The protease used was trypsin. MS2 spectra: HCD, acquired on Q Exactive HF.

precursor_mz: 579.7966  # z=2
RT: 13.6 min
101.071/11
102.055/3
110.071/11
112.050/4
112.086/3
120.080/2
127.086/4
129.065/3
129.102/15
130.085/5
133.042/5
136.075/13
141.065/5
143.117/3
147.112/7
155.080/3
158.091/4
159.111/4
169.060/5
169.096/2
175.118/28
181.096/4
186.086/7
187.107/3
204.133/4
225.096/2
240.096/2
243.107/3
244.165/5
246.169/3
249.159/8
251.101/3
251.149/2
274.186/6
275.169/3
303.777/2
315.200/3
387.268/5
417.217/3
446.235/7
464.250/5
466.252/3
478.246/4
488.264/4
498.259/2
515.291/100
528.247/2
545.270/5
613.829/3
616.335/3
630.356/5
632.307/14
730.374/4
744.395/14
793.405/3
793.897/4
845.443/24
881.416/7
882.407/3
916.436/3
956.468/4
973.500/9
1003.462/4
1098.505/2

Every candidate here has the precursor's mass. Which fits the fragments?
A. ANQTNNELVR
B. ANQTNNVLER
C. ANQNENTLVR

Answer: A, ANQTNNELVR.

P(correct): 99%
Ions assigned: 175.12 -> y1, 845.44 -> y7, 744.40 -> y6, 101.07 -> Q immonium, 973.50 -> y8, 186.09 -> b2, 274.19 -> y2, 169.06 -> b2-17, 630.36 -> y5, 387.27 -> y3, 956.47 -> y8-17, 158.09 -> a2, 478.25 -> y8-18(2+), 102.06 -> E immonium, 112.09 -> R-17 immonium